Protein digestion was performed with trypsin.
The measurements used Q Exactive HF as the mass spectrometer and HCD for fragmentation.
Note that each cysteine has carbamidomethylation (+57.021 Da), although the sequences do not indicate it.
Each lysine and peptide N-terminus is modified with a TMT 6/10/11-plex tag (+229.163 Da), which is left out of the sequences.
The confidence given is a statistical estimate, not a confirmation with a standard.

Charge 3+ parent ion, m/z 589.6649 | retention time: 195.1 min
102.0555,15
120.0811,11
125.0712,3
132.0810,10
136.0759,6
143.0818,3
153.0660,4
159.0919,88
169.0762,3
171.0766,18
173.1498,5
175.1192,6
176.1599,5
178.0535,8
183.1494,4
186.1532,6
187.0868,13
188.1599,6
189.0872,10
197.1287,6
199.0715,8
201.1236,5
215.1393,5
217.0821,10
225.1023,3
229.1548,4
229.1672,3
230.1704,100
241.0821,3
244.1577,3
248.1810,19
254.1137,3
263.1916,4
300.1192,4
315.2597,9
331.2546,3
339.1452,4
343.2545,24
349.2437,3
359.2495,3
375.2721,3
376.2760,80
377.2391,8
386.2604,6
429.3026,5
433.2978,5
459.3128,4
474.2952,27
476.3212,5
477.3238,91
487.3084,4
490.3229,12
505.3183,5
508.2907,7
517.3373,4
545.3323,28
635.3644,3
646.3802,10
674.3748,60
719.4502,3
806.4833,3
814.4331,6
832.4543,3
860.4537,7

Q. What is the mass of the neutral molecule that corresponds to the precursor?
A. The neutral mass is 1765.973 Da, from (m/z − 1.00728) × 3.

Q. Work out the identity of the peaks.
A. 102.0555 is E immonium | 159.0919 is W immonium | 171.0766 is int. TS-H2O | 189.0872 is int. TS | 197.1287 is int. IT-H2O | 199.0715 is int. SE-H2O | 215.1393 is int. IT | 217.0821 is int. SE | 230.1704 is intact tag | 315.2597 is a1 | 343.2545 is b1 | 359.2495 is y1-NH3 | 376.2760 is y1 | 459.3128 is y2-H2O | 474.2952 is b2 | 477.3238 is y2 | 517.3373 is a3 | 545.3323 is b3 | 646.3802 is a4 | 674.3748 is b4 | 719.4502 is y4 | 806.4833 is y5 | 832.4543 is a5 | 860.4537 is b5

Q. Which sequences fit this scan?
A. LMAEWTSEITK
Match confidence: 99%
Close rivals: none